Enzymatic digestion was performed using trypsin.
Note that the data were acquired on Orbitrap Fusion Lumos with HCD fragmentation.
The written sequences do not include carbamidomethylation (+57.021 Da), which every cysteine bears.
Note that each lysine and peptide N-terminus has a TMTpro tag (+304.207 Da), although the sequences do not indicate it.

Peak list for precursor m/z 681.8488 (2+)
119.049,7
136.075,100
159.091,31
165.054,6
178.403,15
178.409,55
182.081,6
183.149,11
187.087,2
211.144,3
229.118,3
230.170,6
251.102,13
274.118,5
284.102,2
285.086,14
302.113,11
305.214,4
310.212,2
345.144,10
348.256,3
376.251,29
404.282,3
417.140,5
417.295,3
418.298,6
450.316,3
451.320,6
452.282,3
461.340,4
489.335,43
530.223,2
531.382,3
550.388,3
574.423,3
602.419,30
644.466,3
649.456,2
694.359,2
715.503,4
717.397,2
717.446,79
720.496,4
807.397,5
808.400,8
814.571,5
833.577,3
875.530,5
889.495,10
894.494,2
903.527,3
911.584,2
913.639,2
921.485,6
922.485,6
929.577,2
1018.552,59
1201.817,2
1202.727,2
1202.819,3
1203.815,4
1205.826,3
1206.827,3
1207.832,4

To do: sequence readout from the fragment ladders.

The neutral mass of the precursor (m/z 681.8488, 2+) is 1361.683 Da.

b fragments, read from the N-terminus, starting with one proton (1.007):
b1 376.251: +375.244 = A with the terminal +304.21
b2 489.335: +113.084 = L/I
b3 602.419: +113.084 = L/I
b4 717.446: +115.027 = D
b5 903.527: +186.081 = W
b6 1018.552: +115.025 = D
Between the last b ion and the whole peptide (MH+ - H2O): 326.13 = a gap consistent with Y + Y

So far the sequence reads ALLDWD[326.13 Da], with masses in place of the unread parts. L = Leu or Ile.

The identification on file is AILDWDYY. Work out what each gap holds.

326.13 Da is YY, whose residues add up to 326.127.
Peptide mass: 1361.683 Da (calculated).

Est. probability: 99%
Annotation: 136.08 [immonium Y]; 717.45 [b4]; 1018.55 [b6]; 489.34 [b2]; 159.09 [immonium W]; 602.42 [b3]; 376.25 [b1]; 302.11 [int DW]; 345.14 [y2]; 182.08 [y1]; 274.12 [int DW-CO]; 417.14 [int DWD]; 875.53 [a5]; 461.34 [a2]; 305.21 [intact tag]; 348.26 [a1]; 574.42 [a3]; 229.12 [int LD]; 903.53 [b5]; 530.22 [int LDWD]